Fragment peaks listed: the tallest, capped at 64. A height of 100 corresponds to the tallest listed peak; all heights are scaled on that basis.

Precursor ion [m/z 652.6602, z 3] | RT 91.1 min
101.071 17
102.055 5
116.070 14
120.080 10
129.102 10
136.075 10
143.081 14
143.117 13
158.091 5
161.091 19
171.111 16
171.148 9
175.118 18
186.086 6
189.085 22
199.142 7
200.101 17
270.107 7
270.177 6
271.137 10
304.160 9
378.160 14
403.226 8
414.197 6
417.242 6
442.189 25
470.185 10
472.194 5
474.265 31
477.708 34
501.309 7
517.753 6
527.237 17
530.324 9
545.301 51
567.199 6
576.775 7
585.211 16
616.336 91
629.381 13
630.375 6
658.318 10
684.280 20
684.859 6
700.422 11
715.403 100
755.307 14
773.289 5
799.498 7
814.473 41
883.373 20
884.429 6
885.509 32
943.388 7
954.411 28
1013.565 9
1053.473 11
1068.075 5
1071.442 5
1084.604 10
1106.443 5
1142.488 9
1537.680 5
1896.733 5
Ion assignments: y1+ (175.118); y2+ (304.160); y3+ (403.226); y4+ (474.265); y5+ (545.301); y6+ (616.336); y7+ (715.403); y8+ (814.473); y9+ (885.509); y10+ (1013.565); y11+ (1084.604); b2+ (189.085); b8+ (773.289); b10+ (943.388); b11+ (1071.442); b12+ (1142.488); y1-NH3+ (158.091); a2+ (161.091); internal AA (143.081); internal VA-CO (143.117); internal VA (171.111); internal VV-CO (171.148); internal VV (199.142); internal AQ (200.101); internal PGD (270.107); internal AVV (270.177); internal AQA (271.137); internal DVAQ (414.197); internal PGDAE (470.185); internal PGDAED (585.211); imm(Q) (101.071); imm(E) (102.055)
Candidate peptides:
- STPGDAEDVAQAVVAAAVER, 0.99
Modifications: none; Elemental formula: C81H134N24O32; Bonds covered: 13 of 19; Measured neutral mass: 1954.959 Da

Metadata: Organism: Marchantia polymorpha. Recorded for this sample: run type: fraction series; material: thallus with rhizoids; pooled conditions: Tak-1, Tak-2, Mpfer-1, Mpmri-1; extract: strong cation exchange fractionation; fraction: SCX fraction 6. The protease here was trypsin. Recorded with HCD fragmentation (instrument: Q Exactive Plus).